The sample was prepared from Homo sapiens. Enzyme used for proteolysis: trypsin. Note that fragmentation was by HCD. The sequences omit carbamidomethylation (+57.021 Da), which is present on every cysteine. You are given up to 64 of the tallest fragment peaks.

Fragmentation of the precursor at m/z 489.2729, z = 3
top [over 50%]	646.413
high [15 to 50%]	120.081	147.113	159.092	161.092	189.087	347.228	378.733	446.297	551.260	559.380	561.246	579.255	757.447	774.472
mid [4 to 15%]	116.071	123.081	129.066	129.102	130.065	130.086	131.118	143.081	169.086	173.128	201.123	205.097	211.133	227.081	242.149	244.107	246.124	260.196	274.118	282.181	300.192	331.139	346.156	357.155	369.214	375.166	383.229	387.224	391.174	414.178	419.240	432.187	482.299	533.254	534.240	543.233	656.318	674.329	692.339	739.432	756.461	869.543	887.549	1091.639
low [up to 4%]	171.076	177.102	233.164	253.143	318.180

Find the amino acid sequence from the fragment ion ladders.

Neutral precursor mass: 1464.797 Da, from m/z 489.2729 at charge 3+.

y ladder, read from the C-terminal end, beginning with water plus a proton (19.018):
y1 147.113: +128.095 = K
y2 260.196: +113.083 = L/I
y3 347.228: +87.032 = S
y4 446.297: +99.069 = V
y5 559.380: +113.083 = L/I
y6 646.413: +87.033 = S
y7 774.472: +128.059 = Q
y8 887.549: +113.077 = L/I
y10 1091.639: +204.090 = a gap, perhaps F + G
What remains between the final y ion and the whole peptide (MH+)? 374.17 = unidentified residues

b ions read from the N-terminal end; the starting point is a proton (1.007):
b2 189.087: +188.080 = a gap, perhaps G + M, or S + T
b3 375.166: +186.079 = W
b4 432.187: +57.021 = G
b5 579.255: +147.068 = F
b6 692.339: +113.084 = L/I

Putting the steps together: (188.080 Da)WGFLQSLVSLK. This is not a full sequence. I and L are not distinguished.

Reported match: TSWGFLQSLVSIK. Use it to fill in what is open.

TS weighs 188.080, for the gap of 188.080.
Total: 1464.798 Da calculated, 1464.797 Da from the precursor.

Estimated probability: 99%
Labelled peaks: {"imm(F)": 120.081, "y(1)-H2O": 129.102, "y(1)-NH3": 130.086, "y(1)": 147.113, "imm(W)": 159.092, "a(2)": 161.092, "b(2)-H2O": 171.076, "int(SL-CO)": 173.128, "int(GF-CO)": 177.102, "b(2)": 189.087, "int(SL)": 201.123, "int(GF)": 205.097, "int(LQ)": 242.149, "int(WG)": 244.107, "int(SW-CO)": 246.124, "y(2)": 260.196, "int(SW)": 274.118, "int(SLV-H2O)": 282.181, "int(SLV)": 300.192, "int(GFL)": 318.180, "int(SWG)": 331.139, "y(3)": 347.228, "b(3)-H2O": 357.155, "b(3)": 375.166, "y(7)-H2O++": 378.733, "int(SLVS)": 387.224, "int(WGF)": 391.174, "b(4)-H2O": 414.178, "b(4)": 432.187, "y(4)": 446.297, "a(5)": 551.260, "y(5)": 559.380, "b(5)-H2O": 561.246, "b(5)": 579.255, "y(6)": 646.413, "b(6)-H2O": 674.329, "b(6)": 692.339, "y(7)-H2O": 756.461, "y(7)-NH3": 757.447, "y(7)": 774.472, "y(8)-H2O": 869.543, "y(8)": 887.549, "y(10)": 1091.639}